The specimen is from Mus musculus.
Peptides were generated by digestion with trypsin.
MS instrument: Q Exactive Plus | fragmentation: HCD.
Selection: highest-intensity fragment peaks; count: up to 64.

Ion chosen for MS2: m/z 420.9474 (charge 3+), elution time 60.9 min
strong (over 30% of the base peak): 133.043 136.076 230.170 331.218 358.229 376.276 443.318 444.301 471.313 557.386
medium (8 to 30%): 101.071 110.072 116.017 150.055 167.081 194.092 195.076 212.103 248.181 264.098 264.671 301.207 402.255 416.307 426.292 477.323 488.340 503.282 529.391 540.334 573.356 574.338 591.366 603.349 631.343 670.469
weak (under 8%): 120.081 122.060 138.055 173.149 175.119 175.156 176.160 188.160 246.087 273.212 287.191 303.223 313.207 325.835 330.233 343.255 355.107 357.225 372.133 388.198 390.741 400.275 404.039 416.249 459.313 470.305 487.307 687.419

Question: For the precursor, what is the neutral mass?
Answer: The neutral mass is 1259.820 Da, from (m/z − 1.00728) × 3.

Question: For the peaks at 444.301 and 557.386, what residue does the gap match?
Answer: The peaks are 113.085 apart, matching leucine or isoleucine (L/I) with residue mass 113.084.

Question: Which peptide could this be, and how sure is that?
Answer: [TMT6plex]-TILLNTK[TMT6plex]
ID confidence: almost certain, 99%

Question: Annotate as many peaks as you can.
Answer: tag ion at 230.170; a1 at 303.223; b1 at 331.218; y1 at 376.276; a2 at 416.307; b2-H2O at 426.292; b2 at 444.301; y2-H2O at 459.313; y2 at 477.323; a3 at 529.391; b3 at 557.386; y3-H2O at 573.356; y3-NH3 at 574.338; y3 at 591.366; b4 at 670.469; y4-NH3 at 687.419

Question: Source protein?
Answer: Ras GTPase-activating-like protein IQGAP1 (Iqgap1, Q9JKF1), residues 1383 to 1389.